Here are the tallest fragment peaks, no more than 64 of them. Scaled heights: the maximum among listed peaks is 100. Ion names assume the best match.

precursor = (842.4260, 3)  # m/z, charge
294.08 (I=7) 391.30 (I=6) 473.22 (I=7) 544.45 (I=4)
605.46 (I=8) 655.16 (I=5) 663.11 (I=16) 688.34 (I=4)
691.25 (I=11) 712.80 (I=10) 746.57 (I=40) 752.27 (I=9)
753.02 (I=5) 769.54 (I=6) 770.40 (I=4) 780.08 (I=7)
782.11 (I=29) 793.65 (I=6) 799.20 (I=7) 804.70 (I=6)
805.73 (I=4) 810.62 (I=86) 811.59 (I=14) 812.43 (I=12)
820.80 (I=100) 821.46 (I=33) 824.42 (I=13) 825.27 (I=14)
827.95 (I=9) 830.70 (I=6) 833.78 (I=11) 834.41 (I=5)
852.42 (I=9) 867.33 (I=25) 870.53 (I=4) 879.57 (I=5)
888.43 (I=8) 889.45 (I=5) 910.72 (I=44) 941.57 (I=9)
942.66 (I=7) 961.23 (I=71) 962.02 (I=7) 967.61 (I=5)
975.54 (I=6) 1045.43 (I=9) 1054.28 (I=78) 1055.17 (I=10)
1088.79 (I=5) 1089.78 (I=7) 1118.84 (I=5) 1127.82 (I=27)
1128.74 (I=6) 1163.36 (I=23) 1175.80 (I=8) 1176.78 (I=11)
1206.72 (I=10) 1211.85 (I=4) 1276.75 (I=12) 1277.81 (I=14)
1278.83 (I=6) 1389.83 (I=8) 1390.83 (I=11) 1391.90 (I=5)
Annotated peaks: 852.42 y7, 746.57 y13(2+), 782.11 y14(2+), 810.62 y15(2+), 867.33 y16(2+), 910.72 y17(2+), 961.23 y18(2+), 1054.28 y19(2+), 1127.82 y20(2+), 752.27 y20(3+), 1163.36 y21(2+), 1206.72 y22(2+), 605.46 b5, 780.08 b15(2+), 834.41 y7-18, 888.43 b8-18, 889.45 b8-18 iso1
Likeliest peptide: LSAFWTSLGAPSRLADYNIGEEK (very strong, 99%)
PTMs: none; Elemental formula: C114H173N29O36; Monoisotopic mass: 2524.2598 Da; Error: -1.4 ppm; Intensity explained: 50%; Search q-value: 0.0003; Protein match: Probable NADH-dependent butanol dehydrogenase 2 (yugK, O05240); Location: 332-354; Observed mass: 2524.256 Da; Stretches of unproven order: P11-A15, Y17-K23

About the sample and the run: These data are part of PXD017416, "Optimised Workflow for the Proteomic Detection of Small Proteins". The specimen is from Bacillus subtilis subsp. subtilis str. 168. Conditions of this sample: strain: 168 trp+; material: cells; extract: Lys-C digest; method: LTQ Orbitrap Elite, CID. Peptide fragmentation: CID. Low-resolution MS/MS; allow 0.5 m/z on fragment masses.